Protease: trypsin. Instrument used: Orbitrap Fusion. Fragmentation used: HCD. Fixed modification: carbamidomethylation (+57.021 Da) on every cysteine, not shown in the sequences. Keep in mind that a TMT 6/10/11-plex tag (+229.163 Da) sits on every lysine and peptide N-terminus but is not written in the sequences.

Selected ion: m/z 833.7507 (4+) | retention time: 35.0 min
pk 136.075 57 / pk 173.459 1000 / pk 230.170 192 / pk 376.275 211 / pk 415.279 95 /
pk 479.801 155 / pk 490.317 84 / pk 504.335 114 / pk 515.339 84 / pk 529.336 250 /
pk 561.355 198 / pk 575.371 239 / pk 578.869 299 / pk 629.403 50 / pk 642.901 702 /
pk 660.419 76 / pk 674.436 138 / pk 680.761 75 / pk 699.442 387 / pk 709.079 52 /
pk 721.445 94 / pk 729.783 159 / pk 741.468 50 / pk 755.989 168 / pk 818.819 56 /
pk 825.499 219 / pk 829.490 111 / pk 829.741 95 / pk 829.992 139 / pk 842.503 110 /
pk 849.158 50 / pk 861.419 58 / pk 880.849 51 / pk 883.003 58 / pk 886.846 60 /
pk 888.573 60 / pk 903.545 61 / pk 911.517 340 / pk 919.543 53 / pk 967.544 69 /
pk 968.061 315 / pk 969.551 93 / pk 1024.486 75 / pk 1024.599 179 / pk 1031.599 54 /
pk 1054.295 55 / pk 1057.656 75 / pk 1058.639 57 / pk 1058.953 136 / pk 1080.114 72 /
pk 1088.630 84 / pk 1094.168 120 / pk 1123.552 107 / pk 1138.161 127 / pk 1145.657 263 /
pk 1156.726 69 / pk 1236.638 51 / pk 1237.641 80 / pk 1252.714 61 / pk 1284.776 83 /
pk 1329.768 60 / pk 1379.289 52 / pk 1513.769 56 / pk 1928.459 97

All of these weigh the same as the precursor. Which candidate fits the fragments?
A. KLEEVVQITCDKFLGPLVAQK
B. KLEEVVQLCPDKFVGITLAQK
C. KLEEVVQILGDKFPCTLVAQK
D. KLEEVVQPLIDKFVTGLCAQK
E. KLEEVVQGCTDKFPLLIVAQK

C
Matching the b and y ions to the spectrum gives 22 for A, 17 for B, 30 for C, 17 for D and 20 for E.

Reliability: almost certain, 99%
What each peak is: b7^2 (642.901), b8^2 (699.442), y12^2 (911.517), y13^2 (968.061), b6^2 (578.869), y8 (1145.657), b5^2 (529.336), y3 (575.371), y10^2 (825.499), y1 (376.275), intact tag (230.170), y14^2 (1024.599), b9^2 (755.989), b13^3 (729.783), b4^2 (479.801), precursor-NH3^4 2nd isotope (829.992), y4 (674.436), y16^2 (1138.161), b13^2 (1094.168), y2 (504.335), precursor-NH3^4 (829.490), precursor-NH3^4 isotope (829.741), b3^2 (415.279), y15^2 (1088.630), b7 (1284.776), b5 (1057.656), b12^3 (680.761), y15-NH3^2 (1080.114), b6 (1156.726), b17^2 (1329.768), y6 (888.573), b17^3 (886.846), y11^2 (883.003), b18^2 (1379.289), b16^3 (849.158)
Probably mixed in: QGGSQSSYVLQTEELVANK, 3+, precursor 832.79. Ions: y2 (490.317), y3 (561.355), y4 (660.419), b7 (861.419), b8 (1024.486), b9 (1123.552), b10 (1236.638)